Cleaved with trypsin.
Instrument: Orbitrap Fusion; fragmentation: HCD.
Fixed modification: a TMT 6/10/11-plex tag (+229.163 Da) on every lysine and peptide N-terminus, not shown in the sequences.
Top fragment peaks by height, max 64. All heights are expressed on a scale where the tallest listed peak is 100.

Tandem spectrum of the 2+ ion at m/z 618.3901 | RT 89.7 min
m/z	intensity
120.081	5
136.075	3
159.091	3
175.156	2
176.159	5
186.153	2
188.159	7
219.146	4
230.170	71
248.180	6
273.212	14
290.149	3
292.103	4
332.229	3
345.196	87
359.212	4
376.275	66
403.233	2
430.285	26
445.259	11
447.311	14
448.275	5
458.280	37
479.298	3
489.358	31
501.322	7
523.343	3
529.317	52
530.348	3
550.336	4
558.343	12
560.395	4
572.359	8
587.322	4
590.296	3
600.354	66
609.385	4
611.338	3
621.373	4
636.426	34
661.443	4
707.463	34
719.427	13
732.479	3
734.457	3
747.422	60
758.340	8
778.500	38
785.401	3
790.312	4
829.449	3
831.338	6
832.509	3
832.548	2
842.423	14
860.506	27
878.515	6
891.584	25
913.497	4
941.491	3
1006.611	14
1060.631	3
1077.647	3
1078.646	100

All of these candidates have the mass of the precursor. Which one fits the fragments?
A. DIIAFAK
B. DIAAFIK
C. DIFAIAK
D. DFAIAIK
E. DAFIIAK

DIAAFIK, listed as B.

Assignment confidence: very high
Fragment assignments:
mz,ion
376.275,y1+
489.358,y2+
636.426,y3+
707.463,y4+
778.500,y5+
891.584,y6+
345.196,b1+
458.280,b2+
529.317,b3+
600.354,b4+
747.422,b5+
860.506,b6+
430.285,a2+
501.322,a3+
572.359,a4+
719.427,a5+
832.509,a6+
609.385,precursor-H2O++
290.149,internal AAF
403.233,internal IAAF
120.081,Imm-F
230.170,intact tag